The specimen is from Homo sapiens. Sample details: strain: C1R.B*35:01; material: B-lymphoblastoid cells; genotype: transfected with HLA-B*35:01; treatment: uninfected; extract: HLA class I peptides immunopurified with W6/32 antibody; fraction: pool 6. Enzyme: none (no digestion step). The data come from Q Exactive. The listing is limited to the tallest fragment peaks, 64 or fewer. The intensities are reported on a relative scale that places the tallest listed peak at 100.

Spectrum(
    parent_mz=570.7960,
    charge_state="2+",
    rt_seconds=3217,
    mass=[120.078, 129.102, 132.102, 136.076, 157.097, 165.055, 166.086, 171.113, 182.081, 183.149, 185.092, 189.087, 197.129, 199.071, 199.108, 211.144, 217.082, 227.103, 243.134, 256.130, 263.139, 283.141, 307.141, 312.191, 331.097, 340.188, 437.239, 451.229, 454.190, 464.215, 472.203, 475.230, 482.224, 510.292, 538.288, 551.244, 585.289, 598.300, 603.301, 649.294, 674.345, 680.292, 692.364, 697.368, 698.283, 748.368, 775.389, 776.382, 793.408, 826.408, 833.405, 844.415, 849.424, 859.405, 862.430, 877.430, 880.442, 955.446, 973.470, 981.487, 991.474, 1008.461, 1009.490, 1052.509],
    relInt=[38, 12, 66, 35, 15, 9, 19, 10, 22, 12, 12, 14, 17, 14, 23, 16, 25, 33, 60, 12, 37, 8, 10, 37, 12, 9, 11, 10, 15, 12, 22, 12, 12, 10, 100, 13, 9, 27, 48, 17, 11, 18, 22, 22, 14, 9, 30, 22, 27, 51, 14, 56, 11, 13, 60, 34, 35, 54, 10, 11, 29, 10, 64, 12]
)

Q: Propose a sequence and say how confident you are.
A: TPLPEPGTSEL
Assignment confidence: 0.98

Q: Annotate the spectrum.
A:
538.29 b5
132.10 y1
1009.49 b10
243.13 y2-18
862.43 b9-18
603.30 y6
312.19 b3
880.44 b9
227.10 PE internal
775.39 b8-18
991.47 b10-18
793.41 b8
217.08 SE internal
199.11 b2
692.36 b7
472.20 PGTSE internal
211.14 PL internal
189.09 TS internal
199.07 SE-18 internal
256.13 PGT internal
482.22 PEPGT internal
183.15 PL-28 internal
981.49 a10
674.35 b7-18
437.24 PLPE internal
510.29 a5
171.11 a2
585.29 y6-18
340.19 LPE internal

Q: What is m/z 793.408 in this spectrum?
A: The ion at m/z 793.408 is b8, corresponding to the first 8 residues (TPLPEPGT), charge 1+.

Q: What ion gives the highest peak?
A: Ion b5 is the peak at m/z 538.288: the first 5 residues (TPLPE), charge 1+.

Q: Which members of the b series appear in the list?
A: b2, b3, b5, b7, b8, b9 and b10.